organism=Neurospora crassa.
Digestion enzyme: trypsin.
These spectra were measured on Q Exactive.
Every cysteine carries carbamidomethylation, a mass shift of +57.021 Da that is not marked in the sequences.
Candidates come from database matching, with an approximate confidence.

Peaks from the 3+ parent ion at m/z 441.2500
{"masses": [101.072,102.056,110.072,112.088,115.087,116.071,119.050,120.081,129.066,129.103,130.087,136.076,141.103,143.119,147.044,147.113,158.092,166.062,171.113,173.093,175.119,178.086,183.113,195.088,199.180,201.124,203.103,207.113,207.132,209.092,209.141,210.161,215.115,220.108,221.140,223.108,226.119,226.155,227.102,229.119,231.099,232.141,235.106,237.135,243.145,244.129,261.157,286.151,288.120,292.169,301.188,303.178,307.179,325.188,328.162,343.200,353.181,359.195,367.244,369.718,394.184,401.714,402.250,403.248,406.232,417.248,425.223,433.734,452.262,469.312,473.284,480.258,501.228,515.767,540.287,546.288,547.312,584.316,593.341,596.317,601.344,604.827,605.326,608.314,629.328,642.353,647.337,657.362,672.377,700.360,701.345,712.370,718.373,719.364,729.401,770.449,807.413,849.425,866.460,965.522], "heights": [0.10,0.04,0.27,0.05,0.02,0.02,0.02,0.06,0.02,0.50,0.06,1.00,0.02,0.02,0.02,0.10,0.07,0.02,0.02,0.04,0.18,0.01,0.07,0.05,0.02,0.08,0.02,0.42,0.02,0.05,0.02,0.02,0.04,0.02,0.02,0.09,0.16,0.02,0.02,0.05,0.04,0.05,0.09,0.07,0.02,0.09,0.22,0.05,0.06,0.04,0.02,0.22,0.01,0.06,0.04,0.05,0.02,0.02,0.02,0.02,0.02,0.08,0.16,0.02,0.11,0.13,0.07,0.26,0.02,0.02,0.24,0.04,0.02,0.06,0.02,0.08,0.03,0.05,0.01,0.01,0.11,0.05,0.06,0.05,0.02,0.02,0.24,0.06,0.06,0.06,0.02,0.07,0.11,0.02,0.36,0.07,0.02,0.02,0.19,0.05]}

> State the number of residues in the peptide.
It contains 13 residues.

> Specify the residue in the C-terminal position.
Arginine, R.

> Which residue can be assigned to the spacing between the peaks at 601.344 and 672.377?
The step is 71.033; alanine (A) has residue mass 71.037 and matches it.

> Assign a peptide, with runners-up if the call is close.
- IDKVHGAQAVAGR (almost certain)

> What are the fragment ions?
175.119 = y1, 232.141 = y2, 303.178 = y3, 402.250 = y4, 473.284 = y5, 601.344 = y6, 672.377 = y7, 729.401 = y8, 866.460 = y9, 433.734 = y9^2, 965.522 = y10, 547.312 = y11^2, 604.827 = y12^2, 229.119 = b2, 593.341 = b5, 158.092 = y1-17, 215.115 = y2-17, 286.151 = y3-17, 584.316 = y6-17, 712.370 = y8-17, 849.425 = y9-17, 425.223 = y9-17^2, 596.317 = y12-17^2, 201.124 = a2, 328.162 = int GAQA, 343.200 = int DKV, 394.184 = int HGAQ, 480.258 = int DKVH, 101.072 = Imm-Q, 110.072 = Imm-H, 112.088 = Imm-R-17, 605.326 = y12^2 isotope

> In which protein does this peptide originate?
EBP domain-containing protein (NCU03752, Q1K7C1), residues 108 to 120.

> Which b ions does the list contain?
b2 and b5.